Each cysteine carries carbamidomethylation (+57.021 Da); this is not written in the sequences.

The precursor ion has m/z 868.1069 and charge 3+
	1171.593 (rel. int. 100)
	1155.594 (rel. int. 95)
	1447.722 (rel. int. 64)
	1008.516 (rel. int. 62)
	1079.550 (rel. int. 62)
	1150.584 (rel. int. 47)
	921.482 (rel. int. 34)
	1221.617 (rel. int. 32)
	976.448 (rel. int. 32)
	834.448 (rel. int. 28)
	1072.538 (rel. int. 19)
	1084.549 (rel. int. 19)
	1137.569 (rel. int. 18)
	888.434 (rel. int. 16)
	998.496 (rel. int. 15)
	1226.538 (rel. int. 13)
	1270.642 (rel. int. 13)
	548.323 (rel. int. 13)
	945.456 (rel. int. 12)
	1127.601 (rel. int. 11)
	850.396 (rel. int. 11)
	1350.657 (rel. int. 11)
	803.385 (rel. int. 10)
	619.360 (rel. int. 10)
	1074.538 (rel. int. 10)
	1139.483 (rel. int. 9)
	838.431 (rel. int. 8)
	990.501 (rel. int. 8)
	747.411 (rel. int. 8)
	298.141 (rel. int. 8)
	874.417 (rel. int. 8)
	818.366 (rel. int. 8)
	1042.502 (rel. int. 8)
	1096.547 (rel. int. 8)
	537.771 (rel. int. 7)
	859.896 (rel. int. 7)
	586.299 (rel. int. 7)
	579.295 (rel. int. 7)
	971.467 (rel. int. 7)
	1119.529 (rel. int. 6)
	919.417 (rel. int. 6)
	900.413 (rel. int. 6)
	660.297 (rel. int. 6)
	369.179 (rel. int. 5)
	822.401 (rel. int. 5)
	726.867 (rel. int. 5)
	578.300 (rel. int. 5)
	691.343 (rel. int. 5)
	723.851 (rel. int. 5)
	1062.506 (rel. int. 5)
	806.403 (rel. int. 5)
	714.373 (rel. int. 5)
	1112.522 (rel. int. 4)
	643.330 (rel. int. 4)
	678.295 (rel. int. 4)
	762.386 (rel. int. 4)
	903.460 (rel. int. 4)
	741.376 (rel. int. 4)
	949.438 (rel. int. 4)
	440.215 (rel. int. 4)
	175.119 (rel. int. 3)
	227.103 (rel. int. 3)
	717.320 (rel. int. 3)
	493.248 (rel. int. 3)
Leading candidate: LPHSHAASSPVAPEAAASSSQAPLYR
Estimated confidence: 99%
Alternative assignments: n/a
Chemical formula: C113H176N34O37; Calculated mass: 2601.2936 Da; Explained intensity: 61%; Bonds covered: 17 of 25; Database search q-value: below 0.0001; Source protein: Beta'-coat protein (BN1205_062230, V5B518); Protein positions: 995-1020; Neutral mass: 2601.299 Da; Stretches of unproven order: L1-A6, P23-Y25
Matched peaks: 175.119 -> y1, 227.103 -> internal-PE, 298.141 -> internal-APE, 369.179 -> internal-APEA, 440.215 -> internal-PEAAA, 493.248 -> b10^2, 548.323 -> y4, 578.300 -> b12^2, 619.360 -> y5, 643.330 -> b6, 691.343 -> b14^2, 714.373 -> b7, 726.867 -> b15^2, 747.411 -> y6, 762.386 -> b16^2, 834.448 -> y7, 888.434 -> b9, 903.460 -> y8-H2O, 921.482 -> y8, 990.501 -> y9-H2O, 1008.516 -> y9, 1079.550 -> y10, 1084.549 -> b11, 1127.601 -> a12, 1137.569 -> b12-H2O, 1150.584 -> y11, 1155.594 -> b12, 1221.617 -> y12, 1350.657 -> y13, 1447.722 -> y14

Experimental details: The study's record names Homo sapiens and Toxoplasma gondii RH. Recorded for this sample: strain: RH AP2XII-1 mAID / AP2XI-2 mAID; material: infected human foreskin fibroblast cells; genotype: AP2XII-1 and AP2XI-2 conditional double knockdown (auxin-inducible degron); treatment: indole-3-acetic acid (AP2 depletion); time: 48 h; medium: DMEM with 10% fetal bovine serum. The proteins were cleaved with trypsin. Tandem mass spectra were obtained on Q Exactive HF.